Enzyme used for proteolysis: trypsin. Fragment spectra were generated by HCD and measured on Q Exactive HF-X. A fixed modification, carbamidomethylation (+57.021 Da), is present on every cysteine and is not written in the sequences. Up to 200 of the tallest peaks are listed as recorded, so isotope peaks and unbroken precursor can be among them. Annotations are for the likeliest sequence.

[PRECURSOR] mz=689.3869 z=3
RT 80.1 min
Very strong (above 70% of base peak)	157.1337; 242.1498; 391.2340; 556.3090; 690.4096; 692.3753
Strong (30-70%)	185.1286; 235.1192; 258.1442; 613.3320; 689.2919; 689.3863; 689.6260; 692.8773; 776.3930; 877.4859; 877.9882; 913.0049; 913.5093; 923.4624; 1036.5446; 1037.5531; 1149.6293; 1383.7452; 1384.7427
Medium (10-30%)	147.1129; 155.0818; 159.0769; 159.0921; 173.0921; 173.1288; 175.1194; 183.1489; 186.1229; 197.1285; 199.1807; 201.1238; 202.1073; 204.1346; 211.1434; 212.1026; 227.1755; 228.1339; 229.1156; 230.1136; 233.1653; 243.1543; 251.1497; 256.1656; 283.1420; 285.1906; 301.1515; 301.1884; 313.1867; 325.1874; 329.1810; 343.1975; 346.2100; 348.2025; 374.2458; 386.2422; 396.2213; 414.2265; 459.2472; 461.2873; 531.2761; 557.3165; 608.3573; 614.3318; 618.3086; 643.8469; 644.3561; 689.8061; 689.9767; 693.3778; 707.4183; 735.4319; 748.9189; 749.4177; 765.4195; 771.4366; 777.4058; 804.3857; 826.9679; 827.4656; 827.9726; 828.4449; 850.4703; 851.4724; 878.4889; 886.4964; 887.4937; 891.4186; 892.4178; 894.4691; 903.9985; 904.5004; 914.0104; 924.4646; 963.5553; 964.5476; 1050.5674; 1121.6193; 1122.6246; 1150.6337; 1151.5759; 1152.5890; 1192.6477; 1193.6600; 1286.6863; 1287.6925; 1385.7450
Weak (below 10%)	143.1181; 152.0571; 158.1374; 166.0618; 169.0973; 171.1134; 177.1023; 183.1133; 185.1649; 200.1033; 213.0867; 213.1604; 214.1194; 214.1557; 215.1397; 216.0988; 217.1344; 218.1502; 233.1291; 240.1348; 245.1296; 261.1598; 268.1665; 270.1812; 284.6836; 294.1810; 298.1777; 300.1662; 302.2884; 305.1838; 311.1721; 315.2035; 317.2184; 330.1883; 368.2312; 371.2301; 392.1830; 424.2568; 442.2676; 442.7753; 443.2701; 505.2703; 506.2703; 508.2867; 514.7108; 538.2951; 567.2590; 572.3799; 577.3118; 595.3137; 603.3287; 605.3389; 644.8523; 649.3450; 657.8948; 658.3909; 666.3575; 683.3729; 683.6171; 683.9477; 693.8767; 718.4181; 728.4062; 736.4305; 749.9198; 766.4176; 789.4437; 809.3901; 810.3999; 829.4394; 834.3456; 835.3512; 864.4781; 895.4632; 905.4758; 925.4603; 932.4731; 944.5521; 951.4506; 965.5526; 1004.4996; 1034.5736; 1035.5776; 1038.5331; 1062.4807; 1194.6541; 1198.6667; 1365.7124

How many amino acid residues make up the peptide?
21 residues.

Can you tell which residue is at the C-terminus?
It is lysine (K).

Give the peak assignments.
147.1129 y1 | 204.1346 y2 | 305.1838 y3 | 556.3090 y6 | 613.3320 y7 | 776.3930 y8 | 923.4624 y9 | 1036.5446 y10 | 1149.6293 y11 | 1286.6863 y12 | 643.8469 y12^2 | 1383.7452 y13 | 692.3753 y13^2 | 748.9189 y14^2 | 826.9679 y16^2 | 877.4859 y17^2 | 913.0049 y18^2 | 242.1498 b3 | 313.1867 b4 | 186.1229 y2-H2O | 173.0921 y4-NH3^2 | 538.2951 y6-H2O | 595.3137 y7-H2O | 789.4437 y15-H2O^2 | 903.9985 y18-H2O^2 | 396.2213 b5-H2O | 214.1557 a3 | 285.1906 a4 | 689.3863 precursor^3 | 155.0818 int(GP) | 159.0769 int(TG) | 183.1489 int(LP-CO) | 185.1649 int(VL-CO) | 199.1807 int(LL-CO) | 211.1434 int(LP) | 212.1026 int(ATG-H2O) | 213.1604 int(VL) | 216.0988 int(GTG) | 227.1755 int(LL) | 230.1136 int(ATG) | 233.1653 int(LF-CO) | 235.1192 int(PH) | 240.1348 int(TGV-H2O) | 251.1497 int(HL) | 258.1442 int(TGV) | 261.1598 int(LF) | 270.1812 int(GVL) | 329.1810 int(ATGV) | 348.2025 int(LPH) | 371.2301 int(TGVL) | 374.2458 int(LLF) | 461.2873 int(LPHL) | 608.3573 int(PHLLF) | 243.1543 b3 M+1 | 557.3165 y6 M+1 | 614.3318 y7 M+1 | 692.8773 y13^2 M+1 | 693.3778 y13^2 M+2 | 693.8767 y13^2 M+3 | 749.4177 y14^2 M+1 | 749.9198 y14^2 M+2 | 827.4656 y16^2 M+1 | 827.9726 y16^2 M+2 | 877.9882 y17^2 M+1 | 878.4889 y17^2 M+2 | 904.5004 y18-H2O^2 M+1 | 913.5093 y18^2 M+1 | 914.0104 y18^2 M+2 | 924.4646 y9 M+1 | 925.4603 y9 M+2 | 1037.5531 y10 M+1 | 1150.6337 y11 M+1 | 1287.6925 y12 M+1 | 1384.7427 y13 M+1 | 1385.7450 y13 M+2

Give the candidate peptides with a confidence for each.
GAIATGVLPHLLFYGPPGTGK
Match confidence: 99%
Probable co-eluting peptide: ALASAIDYLIQAK, 2+, precursor 688.89. Ions: 185.1286 b2 | 218.1502 y2 | 256.1656 b3 | 343.1975 b4 | 346.2100 y3 | 572.3799 y5 | 850.4703 y7 | 963.5553 y8 | 1121.6193 y10